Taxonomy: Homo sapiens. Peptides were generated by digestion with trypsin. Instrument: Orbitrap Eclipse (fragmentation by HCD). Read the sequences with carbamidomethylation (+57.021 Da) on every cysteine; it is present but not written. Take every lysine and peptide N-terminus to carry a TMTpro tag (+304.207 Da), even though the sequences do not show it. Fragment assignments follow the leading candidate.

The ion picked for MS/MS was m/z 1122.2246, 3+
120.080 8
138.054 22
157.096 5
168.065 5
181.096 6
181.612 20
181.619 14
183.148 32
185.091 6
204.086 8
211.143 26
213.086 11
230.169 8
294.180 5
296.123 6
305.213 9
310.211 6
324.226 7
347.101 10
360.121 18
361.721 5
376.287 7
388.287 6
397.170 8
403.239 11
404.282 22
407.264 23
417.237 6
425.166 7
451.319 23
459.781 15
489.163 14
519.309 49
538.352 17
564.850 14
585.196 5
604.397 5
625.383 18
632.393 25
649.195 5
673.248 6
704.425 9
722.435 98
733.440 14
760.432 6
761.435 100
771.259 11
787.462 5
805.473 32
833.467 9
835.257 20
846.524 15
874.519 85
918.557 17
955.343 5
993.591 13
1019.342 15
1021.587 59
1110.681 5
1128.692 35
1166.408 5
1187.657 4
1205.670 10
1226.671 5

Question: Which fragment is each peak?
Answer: [(451.319, "y1 +K"), (538.352, "y2 +S"), (625.383, "y3 +S"), (722.435, "y4 +P"), (361.721, "y4^2+"), (1226.671, "y8"), (404.282, "b1 +V"), (519.309, "b2 +D"), (632.393, "b3 +L"), (761.435, "b4 +E"), (874.519, "b5 +L"), (1021.587, "b6 +F"), (1205.670, "b8 +PS"), (704.425, "y4-18"), (805.473, "y5-98"), (403.239, "y5-98^2+"), (918.557, "y6-98"), (459.781, "y6-98^2+"), (1128.692, "y8-98"), (564.850, "y8-98^2+"), (1187.657, "b8-18"), (376.287, "a1"), (604.397, "a3"), (733.440, "a4"), (846.524, "a5"), (993.591, "a6"), (157.096, "PS-28 internal"), (183.148, "PL-28 internal"), (185.091, "PS internal"), (211.143, "PL internal"), (213.086, "PD internal"), (310.211, "VPL internal"), (324.226, "PLL internal"), (347.101, "CAD internal"), (360.121, "PDM[Oxidation] internal"), (397.170, "PSPD internal"), (489.163, "PDM[Oxidation]E internal"), (649.195, "PDM[Oxidation]EC internal"), (673.248, "PSPDM[Oxidation]E internal"), (120.080, "F immonium"), (305.213, "whole tag")]

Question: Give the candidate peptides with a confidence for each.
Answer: VDLELFPSPDM[Oxidation]ECADVPLLT[Phospho]PSSK (confidence 99%)

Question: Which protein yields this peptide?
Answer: Protein C-ets-1 (ETS1, P14921), residues 19 to 42.

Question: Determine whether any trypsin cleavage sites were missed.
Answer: No site was missed.